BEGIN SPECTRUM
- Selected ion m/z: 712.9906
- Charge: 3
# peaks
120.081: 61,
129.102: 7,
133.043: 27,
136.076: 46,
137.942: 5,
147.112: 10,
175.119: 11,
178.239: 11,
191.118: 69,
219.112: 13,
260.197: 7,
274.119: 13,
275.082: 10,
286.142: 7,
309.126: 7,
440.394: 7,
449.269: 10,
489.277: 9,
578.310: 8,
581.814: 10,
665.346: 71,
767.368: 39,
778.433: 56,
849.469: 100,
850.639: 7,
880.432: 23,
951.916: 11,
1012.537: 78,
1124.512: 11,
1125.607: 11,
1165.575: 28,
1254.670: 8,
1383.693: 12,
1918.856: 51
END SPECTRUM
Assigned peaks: 120.081 [imm F] | 129.102 [y1-H2O] | 133.043 [imm C(cam)] | 136.076 [imm Y] | 147.112 [y1] | 191.118 [a2] | 219.112 [b2] | 275.082 [C(cam)N internal] | 449.269 [y4] | 578.310 [y5] | 665.346 [y6] | 778.433 [y7] | 849.469 [y8] | 1012.537 [y9] | 1125.607 [y10] | 1254.670 [y11] | 1383.693 [y12] | 1918.856 [y16]
Plausible peptides: {"AFC(cam)NTC(cam)EELYALSESSKK": "confident"}
PTMs: carbamidomethylation on C3 and carbamidomethylation on C6 | Molecular formula: C90H141N23O33S2 | Precursor error: -0.2 ppm | Share of listed intensity explained: 76% | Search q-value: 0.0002 | From protein: Zinc finger CCHC domain-containing protein 4 (LOC113501785, A0A7E5WEI0) | Observed mass: 2135.950 Da | Residues the ladder does not order: A1-F2, C3-C6, S15-K17

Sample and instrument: The study's record names Spodoptera frugiperda and Trichoplusia ni. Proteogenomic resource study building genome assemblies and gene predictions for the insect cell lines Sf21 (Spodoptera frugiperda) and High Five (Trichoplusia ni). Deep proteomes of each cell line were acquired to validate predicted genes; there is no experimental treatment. Recorded for this sample: strain: High Five; material: cells; extract: tryptic peptides, high pH reversed-phase prefractionated; method: MaxQuant Andromeda peak list, HCD FTMS. The proteins underwent trypsin digestion. Fragments with a clear isotope pattern were recalculated as singly charged ions.